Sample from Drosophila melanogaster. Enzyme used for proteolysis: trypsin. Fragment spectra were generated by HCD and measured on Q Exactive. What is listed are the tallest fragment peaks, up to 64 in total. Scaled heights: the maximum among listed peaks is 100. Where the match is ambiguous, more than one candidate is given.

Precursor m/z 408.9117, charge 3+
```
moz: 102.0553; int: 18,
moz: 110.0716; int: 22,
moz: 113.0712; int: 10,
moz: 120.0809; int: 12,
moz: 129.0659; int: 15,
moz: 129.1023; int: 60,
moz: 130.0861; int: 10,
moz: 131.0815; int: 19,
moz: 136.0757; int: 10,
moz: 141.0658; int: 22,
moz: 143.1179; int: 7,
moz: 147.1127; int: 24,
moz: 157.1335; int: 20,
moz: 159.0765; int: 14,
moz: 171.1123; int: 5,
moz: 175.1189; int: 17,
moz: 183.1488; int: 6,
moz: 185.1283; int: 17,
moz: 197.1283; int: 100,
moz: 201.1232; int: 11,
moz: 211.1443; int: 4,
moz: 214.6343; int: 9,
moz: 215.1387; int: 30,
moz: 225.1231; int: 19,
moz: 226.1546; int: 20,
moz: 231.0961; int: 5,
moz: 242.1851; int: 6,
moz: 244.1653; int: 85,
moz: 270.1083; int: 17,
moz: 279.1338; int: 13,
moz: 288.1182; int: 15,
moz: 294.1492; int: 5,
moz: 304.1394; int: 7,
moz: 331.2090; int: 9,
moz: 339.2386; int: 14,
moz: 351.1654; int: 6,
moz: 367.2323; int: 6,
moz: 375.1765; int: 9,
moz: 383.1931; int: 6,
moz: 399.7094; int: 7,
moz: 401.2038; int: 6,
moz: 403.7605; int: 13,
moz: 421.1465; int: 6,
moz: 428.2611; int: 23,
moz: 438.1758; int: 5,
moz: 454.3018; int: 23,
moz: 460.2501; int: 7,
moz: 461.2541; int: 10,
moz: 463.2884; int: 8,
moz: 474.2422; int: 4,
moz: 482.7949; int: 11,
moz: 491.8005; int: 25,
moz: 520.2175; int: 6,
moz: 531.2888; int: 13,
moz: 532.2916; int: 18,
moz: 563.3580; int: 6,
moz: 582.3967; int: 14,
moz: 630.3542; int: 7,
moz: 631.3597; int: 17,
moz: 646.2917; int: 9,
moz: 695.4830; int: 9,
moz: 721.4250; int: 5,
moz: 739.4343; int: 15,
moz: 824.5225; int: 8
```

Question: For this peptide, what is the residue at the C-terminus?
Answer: Lysine, written K.

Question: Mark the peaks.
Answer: 147.11 y1 +K, 244.17 y2 +P, 454.30 y4 +PI, 582.40 y5 +K, 695.48 y6 +I, 824.52 y7 +E, 463.29 y8^2 +T, 491.80 y9^2 +G, 401.20 b4, 129.10 y1-H2O, 130.09 y1-NH3, 226.15 y2-H2O, 339.24 y3-H2O, 403.76 y7-H2O^2, 482.79 y9-H2O^2, 225.12 b2-H2O, 383.19 b4-H2O, 102.06 a1, 215.14 a2, 270.11 internal GTE-H2O, 288.12 internal GTE

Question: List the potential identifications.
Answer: ELGTEIKPIPK
Confidence in the match: secure

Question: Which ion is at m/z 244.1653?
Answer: At m/z 244.1653: y2, corresponding to the last 2 residues (PK), charge 1+.

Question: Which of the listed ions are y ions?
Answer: y1, y2, y4, y5, y6, y7, y8 and y9.

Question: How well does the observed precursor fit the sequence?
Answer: The computed m/z is 408.9115; the error is therefore +0.6 ppm.